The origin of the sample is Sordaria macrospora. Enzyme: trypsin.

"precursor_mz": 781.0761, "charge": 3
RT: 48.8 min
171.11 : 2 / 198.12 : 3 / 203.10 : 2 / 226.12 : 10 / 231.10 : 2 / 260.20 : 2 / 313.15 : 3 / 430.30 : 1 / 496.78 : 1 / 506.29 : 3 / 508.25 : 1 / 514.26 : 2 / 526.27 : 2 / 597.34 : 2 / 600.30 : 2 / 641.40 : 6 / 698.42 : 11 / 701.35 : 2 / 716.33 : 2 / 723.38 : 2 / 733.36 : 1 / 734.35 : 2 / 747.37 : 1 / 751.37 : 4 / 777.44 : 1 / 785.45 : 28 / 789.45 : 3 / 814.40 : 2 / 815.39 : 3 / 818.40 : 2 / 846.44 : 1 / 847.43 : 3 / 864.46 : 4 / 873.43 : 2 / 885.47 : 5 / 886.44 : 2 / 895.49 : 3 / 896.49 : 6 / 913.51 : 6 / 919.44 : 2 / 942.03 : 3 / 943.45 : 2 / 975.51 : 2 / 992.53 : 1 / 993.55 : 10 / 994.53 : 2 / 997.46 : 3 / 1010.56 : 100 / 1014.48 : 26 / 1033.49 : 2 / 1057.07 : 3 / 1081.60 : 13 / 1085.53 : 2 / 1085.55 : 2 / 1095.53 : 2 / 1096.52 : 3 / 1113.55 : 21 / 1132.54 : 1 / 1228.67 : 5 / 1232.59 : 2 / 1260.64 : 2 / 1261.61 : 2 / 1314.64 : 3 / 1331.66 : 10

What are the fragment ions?
1010.56	y10
785.45	y8
1014.48	b10
1113.55	b11
1081.60	y11
698.42	y7
226.12	int(PQ)
1331.66	b13
993.55	y10-17
913.51	y9
896.49	y9-17
641.40	y6
1228.67	y12
1314.64	b13-17
313.15	int(PQS)
1096.52	b11-17
895.49	y9-18
198.12	int(PQ-28)
997.46	b10-17
260.20	y2
1085.55	a11
514.26	b5
814.40	b8
171.11	b2
496.78	y10-18^2
430.30	y4

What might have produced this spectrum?
GLQNTGKDAEVFAPQSGPNGLIK (confidence 0.99)

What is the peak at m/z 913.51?
The m/z 913.51 peak is y9, meaning the last 9 residues (QSGPNGLIK), charge 1+.

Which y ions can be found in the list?
y2, y4, y6, y7, y8, y9, y10, y11 and y12.